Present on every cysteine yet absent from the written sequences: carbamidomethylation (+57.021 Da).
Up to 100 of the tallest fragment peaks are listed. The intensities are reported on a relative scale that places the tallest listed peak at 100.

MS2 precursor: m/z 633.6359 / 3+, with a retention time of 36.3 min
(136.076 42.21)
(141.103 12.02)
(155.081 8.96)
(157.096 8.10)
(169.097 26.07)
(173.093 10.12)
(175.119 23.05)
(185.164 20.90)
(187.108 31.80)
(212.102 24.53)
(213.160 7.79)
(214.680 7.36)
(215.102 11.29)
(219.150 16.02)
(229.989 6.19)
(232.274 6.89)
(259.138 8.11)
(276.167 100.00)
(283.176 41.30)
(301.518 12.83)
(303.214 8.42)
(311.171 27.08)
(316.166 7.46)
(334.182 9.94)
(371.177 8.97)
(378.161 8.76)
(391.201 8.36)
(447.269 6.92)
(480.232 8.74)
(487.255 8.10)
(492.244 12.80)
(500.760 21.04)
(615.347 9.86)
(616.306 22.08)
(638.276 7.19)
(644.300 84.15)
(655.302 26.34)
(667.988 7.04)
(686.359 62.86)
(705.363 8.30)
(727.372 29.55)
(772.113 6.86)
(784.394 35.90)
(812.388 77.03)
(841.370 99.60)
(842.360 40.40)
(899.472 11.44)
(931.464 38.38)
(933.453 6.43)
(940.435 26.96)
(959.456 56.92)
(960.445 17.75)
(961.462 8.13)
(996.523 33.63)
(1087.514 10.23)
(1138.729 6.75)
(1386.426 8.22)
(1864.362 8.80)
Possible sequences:
#1 REAGTEPAFVGEYTDTR - very high
Modifications: none; Molecular formula: C81H123N23O30; Theoretical neutral mass: 1897.8806 Da; Mass error: +2.8 ppm; Share of listed intensity explained: 57%; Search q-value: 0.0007; Precursor neutral mass: 1897.886 Da; Peptide ends: one end was not made by the enzyme
Explained peaks: immonium Y 136.076; internal PA-CO 141.103; internal VG 157.096; internal PA 169.097; y1 175.119; y2-NH3 259.138; y2 276.167; internal PAF 316.166; b7++ 371.177; b9++ 480.232; y4 492.244; a6 616.306; y5-NH3 638.276; b6 644.300; y5 655.302; a8 784.394; b8 812.388; y7 841.370; a9 931.464; y8 940.435; b9 959.456; y9 1087.514

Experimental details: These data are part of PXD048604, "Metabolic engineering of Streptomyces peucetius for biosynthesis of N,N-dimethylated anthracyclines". The sample was taken from Streptomyces peucetius subsp. caesius. Proteins were cut into peptides with trypsin. Run on Q Exactive HF, fragmented with HCD.